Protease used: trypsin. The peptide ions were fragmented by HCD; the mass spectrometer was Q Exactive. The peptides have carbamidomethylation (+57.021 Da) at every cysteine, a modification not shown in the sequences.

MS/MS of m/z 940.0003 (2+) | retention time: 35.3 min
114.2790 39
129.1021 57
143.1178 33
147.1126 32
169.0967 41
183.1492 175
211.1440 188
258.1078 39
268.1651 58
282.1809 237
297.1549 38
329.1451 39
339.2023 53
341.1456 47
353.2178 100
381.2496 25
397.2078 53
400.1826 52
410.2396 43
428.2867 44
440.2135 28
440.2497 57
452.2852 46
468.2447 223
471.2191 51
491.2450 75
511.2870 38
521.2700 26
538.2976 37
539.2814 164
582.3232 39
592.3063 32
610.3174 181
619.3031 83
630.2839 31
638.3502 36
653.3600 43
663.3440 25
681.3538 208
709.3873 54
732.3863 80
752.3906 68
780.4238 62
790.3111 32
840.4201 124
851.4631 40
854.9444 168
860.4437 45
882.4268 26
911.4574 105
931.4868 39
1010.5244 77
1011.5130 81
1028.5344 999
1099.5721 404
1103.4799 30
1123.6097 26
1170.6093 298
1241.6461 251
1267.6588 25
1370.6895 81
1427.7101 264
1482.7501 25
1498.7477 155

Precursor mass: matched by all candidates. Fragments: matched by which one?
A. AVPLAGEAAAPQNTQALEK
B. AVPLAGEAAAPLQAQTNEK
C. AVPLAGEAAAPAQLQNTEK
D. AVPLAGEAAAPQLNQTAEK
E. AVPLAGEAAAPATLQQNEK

C fits best.

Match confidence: 0.99
Fragment assignments:
- y1-H2O, 129.1021
- a2, 143.1178
- y1, 147.1126
- int. AP, 169.0967
- int. PL-CO, 183.1492
- int. PL, 211.1440
- int. AGE, 258.1078
- b3, 268.1651
- int. PLA, 282.1809
- int. PAQ, 297.1549
- int. AGEA, 329.1451
- int. PLAG, 339.2023
- b4, 381.2496
- int. PAQL, 410.2396
- b5, 452.2852
- int. PLAGE, 468.2447
- y4, 491.2450
- int. PAQLQ, 538.2976
- int. PLAGEA, 539.2814
- y5, 619.3031
- b7, 638.3502
- b8, 709.3873
- y6, 732.3863
- b9, 780.4238
- b10, 851.4631
- y17^2, 854.9444
- y7, 860.4437
- y8, 931.4868
- y9-H2O, 1010.5244
- y9-NH3, 1011.5130
- y9, 1028.5344
- y10, 1099.5721
- y11, 1170.6093
- y12, 1241.6461
- y13, 1370.6895
- y14, 1427.7101
- y15, 1498.7477